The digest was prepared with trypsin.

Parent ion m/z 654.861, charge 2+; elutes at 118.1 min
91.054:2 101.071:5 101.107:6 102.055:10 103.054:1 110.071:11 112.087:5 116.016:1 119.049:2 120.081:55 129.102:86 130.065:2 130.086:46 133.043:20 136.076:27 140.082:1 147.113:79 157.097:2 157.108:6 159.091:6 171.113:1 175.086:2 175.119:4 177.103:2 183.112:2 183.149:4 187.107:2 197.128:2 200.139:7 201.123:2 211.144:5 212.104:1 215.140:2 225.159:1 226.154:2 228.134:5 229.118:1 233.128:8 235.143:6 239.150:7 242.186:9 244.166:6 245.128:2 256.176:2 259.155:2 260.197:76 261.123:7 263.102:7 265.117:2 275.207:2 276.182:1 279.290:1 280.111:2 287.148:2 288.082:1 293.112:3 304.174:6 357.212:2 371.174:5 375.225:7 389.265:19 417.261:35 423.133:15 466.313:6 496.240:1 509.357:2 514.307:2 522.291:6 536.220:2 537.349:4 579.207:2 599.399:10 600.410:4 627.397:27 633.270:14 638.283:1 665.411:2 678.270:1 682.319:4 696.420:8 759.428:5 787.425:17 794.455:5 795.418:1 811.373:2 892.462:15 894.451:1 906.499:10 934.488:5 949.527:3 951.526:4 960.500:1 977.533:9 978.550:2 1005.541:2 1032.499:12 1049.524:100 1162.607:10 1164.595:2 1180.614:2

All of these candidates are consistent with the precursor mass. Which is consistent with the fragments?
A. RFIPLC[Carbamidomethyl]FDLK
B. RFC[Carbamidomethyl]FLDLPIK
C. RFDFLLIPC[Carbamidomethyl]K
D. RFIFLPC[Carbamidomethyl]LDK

Option: A; peptide: RFIPLC[Carbamidomethyl]FDLK.

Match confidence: secure, 99%
Fragment ions:
* 101.107 = imm. K
* 112.087 = imm. R-NH3
* 120.081 = imm. F
* 129.102 = y1-H2O
* 130.086 = y1-NH3
* 133.043 = imm. C(cam)
* 147.113 = y1
* 183.149 = int IP-CO
* 201.123 = int DL-CO
* 211.144 = int IP
* 229.118 = int DL
* 242.186 = y2-H2O
* 260.197 = y2
* 263.102 = int FD
* 276.182 = a2
* 287.148 = b2-NH3
* 304.174 = b2
* 357.212 = y3-H2O
* 371.174 = int PLC[Carbamidomethyl]
* 375.225 = y3
* 389.265 = a3
* 417.261 = b3
* 423.133 = int C[Carbamidomethyl]FD
* 514.307 = b4
* 522.291 = y4
* 536.220 = int LC[Carbamidomethyl]FD
* 599.399 = a5
* 627.397 = b5
* 633.270 = int PLC[Carbamidomethyl]FD
* 682.319 = y5
* 759.428 = a6
* 787.425 = b6
* 795.418 = y6
* 892.462 = y7
* 906.499 = a7
* 934.488 = b7
* 1005.541 = y8
* 1032.499 = b8-NH3
* 1049.524 = b8
* 1162.607 = b9